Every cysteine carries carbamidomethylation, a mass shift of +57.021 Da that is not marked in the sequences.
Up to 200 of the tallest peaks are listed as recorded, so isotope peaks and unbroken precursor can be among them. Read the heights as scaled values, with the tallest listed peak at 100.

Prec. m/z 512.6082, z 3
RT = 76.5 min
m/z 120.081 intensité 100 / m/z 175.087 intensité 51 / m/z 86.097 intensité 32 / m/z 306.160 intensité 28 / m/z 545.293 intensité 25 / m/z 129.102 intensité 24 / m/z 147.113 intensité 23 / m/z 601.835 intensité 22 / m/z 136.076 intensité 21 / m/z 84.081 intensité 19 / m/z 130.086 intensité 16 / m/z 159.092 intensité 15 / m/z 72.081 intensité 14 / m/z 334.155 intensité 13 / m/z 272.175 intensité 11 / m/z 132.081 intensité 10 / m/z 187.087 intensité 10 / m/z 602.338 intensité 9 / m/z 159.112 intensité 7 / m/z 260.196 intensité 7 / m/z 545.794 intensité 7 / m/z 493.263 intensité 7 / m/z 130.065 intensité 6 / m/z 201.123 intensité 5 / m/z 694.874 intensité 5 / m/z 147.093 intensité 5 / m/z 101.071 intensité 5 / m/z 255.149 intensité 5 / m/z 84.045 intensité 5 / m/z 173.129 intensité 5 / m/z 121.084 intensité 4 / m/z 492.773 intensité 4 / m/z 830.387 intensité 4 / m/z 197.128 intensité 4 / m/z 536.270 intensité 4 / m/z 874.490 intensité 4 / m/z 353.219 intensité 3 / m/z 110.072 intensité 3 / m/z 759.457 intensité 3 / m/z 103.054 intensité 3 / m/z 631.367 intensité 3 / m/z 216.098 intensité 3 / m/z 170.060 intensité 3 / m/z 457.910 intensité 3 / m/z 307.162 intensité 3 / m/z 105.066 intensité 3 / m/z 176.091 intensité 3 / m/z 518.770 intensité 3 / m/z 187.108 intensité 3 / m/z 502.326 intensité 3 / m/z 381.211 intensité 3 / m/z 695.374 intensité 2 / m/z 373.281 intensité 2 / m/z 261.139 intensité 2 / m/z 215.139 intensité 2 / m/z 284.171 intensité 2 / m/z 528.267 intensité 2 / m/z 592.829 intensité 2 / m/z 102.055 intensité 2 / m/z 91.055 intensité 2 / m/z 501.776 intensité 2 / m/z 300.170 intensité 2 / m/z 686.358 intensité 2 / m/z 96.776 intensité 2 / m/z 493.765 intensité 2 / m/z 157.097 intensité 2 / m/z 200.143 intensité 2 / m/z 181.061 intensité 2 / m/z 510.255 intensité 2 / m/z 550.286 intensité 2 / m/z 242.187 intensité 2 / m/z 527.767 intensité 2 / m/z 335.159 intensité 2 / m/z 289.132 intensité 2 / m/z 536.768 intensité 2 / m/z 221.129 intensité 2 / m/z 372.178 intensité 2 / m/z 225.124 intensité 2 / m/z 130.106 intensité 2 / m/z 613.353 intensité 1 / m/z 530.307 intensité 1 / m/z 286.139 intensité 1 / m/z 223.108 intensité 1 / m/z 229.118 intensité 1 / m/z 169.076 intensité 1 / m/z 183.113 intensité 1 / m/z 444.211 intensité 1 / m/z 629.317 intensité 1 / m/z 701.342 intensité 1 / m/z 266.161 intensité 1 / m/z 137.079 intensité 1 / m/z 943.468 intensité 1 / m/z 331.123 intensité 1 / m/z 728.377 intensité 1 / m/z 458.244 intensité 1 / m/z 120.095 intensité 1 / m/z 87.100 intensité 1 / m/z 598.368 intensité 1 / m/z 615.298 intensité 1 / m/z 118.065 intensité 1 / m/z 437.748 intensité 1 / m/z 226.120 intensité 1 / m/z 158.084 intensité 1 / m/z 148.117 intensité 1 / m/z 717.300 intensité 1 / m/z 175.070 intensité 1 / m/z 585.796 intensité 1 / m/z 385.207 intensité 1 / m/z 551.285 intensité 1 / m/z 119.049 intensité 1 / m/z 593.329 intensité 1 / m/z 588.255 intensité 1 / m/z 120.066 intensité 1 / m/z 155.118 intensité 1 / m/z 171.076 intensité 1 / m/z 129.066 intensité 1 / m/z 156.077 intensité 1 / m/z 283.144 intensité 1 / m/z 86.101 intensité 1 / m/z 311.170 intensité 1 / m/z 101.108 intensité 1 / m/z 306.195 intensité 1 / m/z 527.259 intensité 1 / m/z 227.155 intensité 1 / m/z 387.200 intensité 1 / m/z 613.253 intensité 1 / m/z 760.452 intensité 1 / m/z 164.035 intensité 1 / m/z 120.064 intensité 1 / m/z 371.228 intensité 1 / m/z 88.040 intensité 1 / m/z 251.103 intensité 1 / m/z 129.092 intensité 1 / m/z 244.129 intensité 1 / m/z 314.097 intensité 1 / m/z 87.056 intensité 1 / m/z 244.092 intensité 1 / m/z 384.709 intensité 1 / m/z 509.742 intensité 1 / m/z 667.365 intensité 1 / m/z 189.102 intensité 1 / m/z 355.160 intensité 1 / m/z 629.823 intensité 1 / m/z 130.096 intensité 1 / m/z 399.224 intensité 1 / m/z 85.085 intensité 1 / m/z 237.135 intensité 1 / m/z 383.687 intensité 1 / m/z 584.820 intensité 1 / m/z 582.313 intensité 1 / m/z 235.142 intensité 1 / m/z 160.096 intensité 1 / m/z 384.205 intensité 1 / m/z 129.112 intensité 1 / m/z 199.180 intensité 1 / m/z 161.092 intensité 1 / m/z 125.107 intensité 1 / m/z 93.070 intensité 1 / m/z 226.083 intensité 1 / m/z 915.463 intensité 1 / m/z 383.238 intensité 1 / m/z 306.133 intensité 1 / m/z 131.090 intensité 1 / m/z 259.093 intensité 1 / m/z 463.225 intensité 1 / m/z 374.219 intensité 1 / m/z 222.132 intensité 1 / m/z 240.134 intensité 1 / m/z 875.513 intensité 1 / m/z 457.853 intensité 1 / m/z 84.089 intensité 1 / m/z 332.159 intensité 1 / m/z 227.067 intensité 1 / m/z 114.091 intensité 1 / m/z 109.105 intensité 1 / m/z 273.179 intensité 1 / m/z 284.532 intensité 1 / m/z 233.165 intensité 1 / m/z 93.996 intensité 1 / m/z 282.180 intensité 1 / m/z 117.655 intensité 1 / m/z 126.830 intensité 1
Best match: FWLSQDKEELLK (near certain)
Mods: none | Molecular formula: C72H110N16O21 | Mass error: -0.2 ppm | Intensity explained: 63% | Cleavages seen: 11 of 11 | Protein: S-ribosylhomocysteine lyase (luxS, O34667) | Protein positions: 143-154 | Protein's organism: Bacillus subtilis | Observed mass: 1534.803 Da | Order taken from the database: none
Interpreted peaks: 147.113 y1, 260.196 y2, 373.281 y3, 502.326 y4, 631.367 y5, 759.457 y6, 874.490 y7, 437.748 y7++, 501.776 y8++, 545.293 y9++, 601.835 y10++, 694.874 y11++, 334.155 b2, 129.102 y1-H2O, 130.086 y1-NH3, 242.187 y2-H2O, 613.353 y5-H2O, 371.228 y6-H2O++, 492.773 y8-H2O++, 493.263 y8-NH3++, 592.829 y10-H2O++, 306.160 a2, 173.129 internal LS-CO, 183.113 internal LS-H2O, 201.123 internal LS, 216.098 internal SQ, 244.092 internal QD, 244.129 internal DK, 259.093 internal EE, 272.175 internal WL-CO, 300.170 internal WL, 331.123 internal SQD, 372.178 internal EEL, 387.200 internal WLS, 444.211 internal LSQD, 84.045 imm E-H2O, 84.081 imm K-NH3, 86.097 imm L/I, 88.040 imm D, 101.071 imm Q, 101.108 imm K, 102.055 imm E, 120.081 imm F, 159.092 imm W, 85.085 imm K-NH3 13C, 87.100 imm L/I 13C, 121.084 imm F 13C, 131.090 y1-NH3 13C, 148.117 y1 13C, 160.096 imm W 13C, 273.179 internal WL-CO 13C, 307.162 a2 13C, 335.159 b2 13C, 493.765 y8-NH3++ 13C, 545.794 y9++ 13C, 593.329 y10-H2O++ 13C, 602.338 y10++ 13C, 695.374 y11++ 13C
Likely co-fragmented peptide: ELGVEVYSVSTDTHFVHK (4+), giving 284.171 y2, 383.238 y3, 399.224 b4, 528.267 b5, 530.307 y4, 667.365 y5

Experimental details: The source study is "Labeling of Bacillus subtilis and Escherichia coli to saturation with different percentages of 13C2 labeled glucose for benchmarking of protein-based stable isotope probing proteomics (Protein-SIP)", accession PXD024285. The study covers Escherichia coli and Bacillus subtilis subsp. subtilis 6051-HGW. Sample conditions: strain: ATCC 6051; material: cells; medium: Bacillus minimal medium with glucose; treatment: glucose-2-13C labeling; dose: 0% 13C2 glucose (natural abundance). Proteolysis: trypsin. How were the spectra acquired? On Q Exactive Plus, using HCD.